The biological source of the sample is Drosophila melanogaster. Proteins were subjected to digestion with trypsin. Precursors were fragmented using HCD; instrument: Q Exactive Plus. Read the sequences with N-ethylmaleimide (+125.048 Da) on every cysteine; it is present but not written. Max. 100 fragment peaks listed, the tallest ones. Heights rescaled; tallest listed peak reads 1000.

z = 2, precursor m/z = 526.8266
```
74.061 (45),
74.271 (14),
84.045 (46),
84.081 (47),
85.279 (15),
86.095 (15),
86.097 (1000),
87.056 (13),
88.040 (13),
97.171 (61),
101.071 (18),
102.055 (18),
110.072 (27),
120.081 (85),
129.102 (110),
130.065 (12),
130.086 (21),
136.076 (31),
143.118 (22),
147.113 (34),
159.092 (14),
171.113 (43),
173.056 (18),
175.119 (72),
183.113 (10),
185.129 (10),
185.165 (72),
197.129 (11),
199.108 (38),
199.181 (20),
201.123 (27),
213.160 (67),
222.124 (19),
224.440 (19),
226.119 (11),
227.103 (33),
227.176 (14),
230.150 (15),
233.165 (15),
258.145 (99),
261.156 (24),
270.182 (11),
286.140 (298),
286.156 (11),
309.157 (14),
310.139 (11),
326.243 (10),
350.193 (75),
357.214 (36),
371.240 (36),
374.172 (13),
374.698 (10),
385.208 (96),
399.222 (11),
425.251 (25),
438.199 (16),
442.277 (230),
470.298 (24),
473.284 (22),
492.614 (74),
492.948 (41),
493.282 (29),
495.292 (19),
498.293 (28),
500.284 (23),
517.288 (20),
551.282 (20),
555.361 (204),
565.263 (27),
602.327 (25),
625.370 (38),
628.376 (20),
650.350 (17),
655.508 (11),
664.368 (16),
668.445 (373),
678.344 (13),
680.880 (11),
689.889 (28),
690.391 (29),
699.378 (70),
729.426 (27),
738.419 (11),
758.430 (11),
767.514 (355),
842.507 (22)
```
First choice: DGIVLLPVAR
Assignment confidence: firm, 99%
Other candidates: n/a
Mods: none; Calculated mass: 1051.6390 Da; Mass error: -0.3 ppm; Intensity explained: 65%; Bond coverage: 6 of 9
Peak identities: 86.097 [imm. L/I]; 668.445 [y6]; 767.514 [y7]; 286.140 [b3]; 442.277 [y4]; 555.361 [y5]; 258.145 [a3]; 385.208 [b4]; 175.119 [y1]; 185.165 [IV-28 internal]; 213.160 [IV internal]; 171.113 [GI internal]; 357.214 [a4]; 498.293 [b5]; 425.251 [y4-17]; 470.298 [a5]; 143.118 [GI-28 internal]; 199.181 [LL-28 internal]; 173.056 [b2]; 227.176 [LL internal]; 88.040 [a1]; 270.182 [GIV internal]; 197.129 [PV internal]; 326.243 [IVL internal]